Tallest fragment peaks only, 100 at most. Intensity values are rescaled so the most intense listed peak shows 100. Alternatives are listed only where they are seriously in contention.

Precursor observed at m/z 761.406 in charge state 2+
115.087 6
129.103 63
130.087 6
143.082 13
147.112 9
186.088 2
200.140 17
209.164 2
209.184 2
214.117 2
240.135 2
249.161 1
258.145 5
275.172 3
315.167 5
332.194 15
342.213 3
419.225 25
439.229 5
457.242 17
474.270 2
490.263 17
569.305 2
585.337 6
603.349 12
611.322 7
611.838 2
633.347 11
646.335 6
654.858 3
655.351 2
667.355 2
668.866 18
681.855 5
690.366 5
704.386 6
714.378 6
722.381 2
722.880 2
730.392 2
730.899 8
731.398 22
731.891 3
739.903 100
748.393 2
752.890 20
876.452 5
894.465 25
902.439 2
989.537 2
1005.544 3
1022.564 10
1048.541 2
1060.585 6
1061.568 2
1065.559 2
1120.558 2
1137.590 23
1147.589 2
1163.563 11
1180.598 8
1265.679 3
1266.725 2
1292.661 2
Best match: AAAKDK[+43.0058]YQLASGQK
Posterior probability: 80%
Lower-ranked matches: [+43.0058]-AAAKDKYQLASGQK (10%)
These differ only in where the modification sits.
Source protein: Prolyl hydroxylase EGLN2 (EGLN2, Q96KS0)
Protein positions: 381-394
Neutral mass: 1520.797 Da
What each peak is (first sequence):
  147.112 y1+
  275.172 y2+
  332.194 y3+
  419.225 y4+
  490.263 y5+
  603.349 y6+
  731.398 y7+
  894.465 y8+
  1065.559 y9+
  1180.598 y10+
  654.858 y11++
  690.366 y12++
  143.082 b2+
  214.117 b3+
  342.213 b4+
  457.242 b5+
  129.103 y1-H2O+
  130.087 y1-NH3+
  258.145 y2-NH3+
  315.167 y3-NH3+
  585.337 y6-H2O+
  714.378 y7-NH3+
  876.452 y8-H2O+
  1048.541 y9-NH3+
  1163.563 y10-NH3+
  646.335 y11-NH3++
  681.855 y12-NH3++
  439.229 b5-H2O+
  611.322 b6-NH3+
  902.439 b8-NH3+
  115.087 a2+
  752.890 precursor-NH3++
  186.088 internal GQ
  200.140 internal AK

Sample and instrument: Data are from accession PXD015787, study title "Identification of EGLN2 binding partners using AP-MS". Species sampled: Homo sapiens. Digest: trypsin. The fragmentation method was HCD, and the measurements were made on Q Exactive.